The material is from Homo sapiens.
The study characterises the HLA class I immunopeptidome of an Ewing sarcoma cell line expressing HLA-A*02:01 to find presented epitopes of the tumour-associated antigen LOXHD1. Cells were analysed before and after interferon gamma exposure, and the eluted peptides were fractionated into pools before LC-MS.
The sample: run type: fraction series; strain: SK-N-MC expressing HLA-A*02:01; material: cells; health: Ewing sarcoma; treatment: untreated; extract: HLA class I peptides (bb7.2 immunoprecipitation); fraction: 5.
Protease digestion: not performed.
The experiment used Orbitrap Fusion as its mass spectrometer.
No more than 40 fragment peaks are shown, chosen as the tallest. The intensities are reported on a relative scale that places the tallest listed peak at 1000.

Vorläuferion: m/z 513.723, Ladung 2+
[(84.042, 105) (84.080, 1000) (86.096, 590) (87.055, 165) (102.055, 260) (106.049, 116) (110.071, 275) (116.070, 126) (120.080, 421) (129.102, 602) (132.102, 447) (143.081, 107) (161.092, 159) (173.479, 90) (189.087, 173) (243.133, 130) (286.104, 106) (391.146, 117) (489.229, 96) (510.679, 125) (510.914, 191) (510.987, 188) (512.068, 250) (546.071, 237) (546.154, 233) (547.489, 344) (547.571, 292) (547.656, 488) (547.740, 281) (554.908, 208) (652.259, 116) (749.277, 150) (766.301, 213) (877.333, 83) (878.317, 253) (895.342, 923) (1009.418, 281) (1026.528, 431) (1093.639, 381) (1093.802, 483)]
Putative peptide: STDSFNNEL
P(correct): 0.99
Formula: C42H63N11O19
Share of listed intensity explained: 39%
Species: Homo sapiens
Measured neutral mass: 1025.431 Da
Residues the ladder does not order: S1-T2, D3-S4
Interpreted peaks: {"y1": 132.102, "y4": 489.229, "b2": 189.087, "b4": 391.146, "b6": 652.259, "b7": 766.301, "b8": 895.342, "y2-H2O": 243.133, "b3-H2O": 286.104, "b7-NH3": 749.277, "b8-H2O": 877.333, "b8-NH3": 878.317, "a2": 161.092, "imm L/I": 86.096, "imm N": 87.055, "imm E": 102.055, "imm F": 120.080}